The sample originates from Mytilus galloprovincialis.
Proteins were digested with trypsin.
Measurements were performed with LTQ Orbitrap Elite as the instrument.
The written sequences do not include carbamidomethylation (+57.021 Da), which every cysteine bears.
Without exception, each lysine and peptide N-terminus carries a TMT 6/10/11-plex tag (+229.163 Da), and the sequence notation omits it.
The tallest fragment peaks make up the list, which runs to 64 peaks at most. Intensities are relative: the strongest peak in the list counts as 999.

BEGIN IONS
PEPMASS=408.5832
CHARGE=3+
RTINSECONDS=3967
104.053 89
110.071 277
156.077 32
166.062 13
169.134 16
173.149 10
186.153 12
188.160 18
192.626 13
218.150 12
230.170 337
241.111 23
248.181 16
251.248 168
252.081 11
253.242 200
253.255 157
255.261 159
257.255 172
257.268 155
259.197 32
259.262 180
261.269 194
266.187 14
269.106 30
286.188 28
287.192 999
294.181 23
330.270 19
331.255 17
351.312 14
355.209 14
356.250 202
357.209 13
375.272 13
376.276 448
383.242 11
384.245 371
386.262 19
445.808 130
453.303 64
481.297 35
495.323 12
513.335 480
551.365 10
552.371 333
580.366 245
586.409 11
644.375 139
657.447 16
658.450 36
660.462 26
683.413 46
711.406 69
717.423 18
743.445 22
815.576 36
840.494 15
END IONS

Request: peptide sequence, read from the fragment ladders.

Precursor m/z = 408.5832, charge = 3+, neutral mass = 1222.728 Da.

Reading from the C-terminal end, the y series starts at water plus a proton (19.018):
y1 376.276: +357.258 = K(+229.16)
y2 513.335: +137.059 = H
y3 644.375: +131.040 = M
y4 743.445: +99.070 = V
y5 840.494: +97.049 = P
The gap from the last y ion to the whole peptide (MH+) is 383.24, which corresponds to possibly G + P, after taking off the terminal +229.16 (order not shown)

The b series goes from the N-terminus, and its starting value is a proton (1.007):
b1 287.192: +286.185 = G with the terminal +229.16
b2 384.245: +97.053 = P
b3 481.297: +97.052 = P
b4 580.366: +99.069 = V
b5 711.406: +131.040 = M
End of the b ladder to MH+ - H2O: 494.32 = possibly H + K(+229.16) (order not shown)

Result: GPPVMHK, 1222.726 Da (calculated).

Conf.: 99%
Explained peaks: y1 = 376.276, y2 = 513.335, y3 = 644.375, y4 = 743.445, y5 = 840.494, b1 = 287.192, b2 = 384.245, b3 = 481.297, b4 = 580.366, b5 = 711.406, y2-H2O = 495.323, a1 = 259.197, a2 = 356.250, a3 = 453.303, a4 = 552.371, a5 = 683.413, internal MH-CO = 241.111, internal MH = 269.106, internal PPV = 294.181, imm M = 104.053, imm H = 110.071, tag ion = 230.170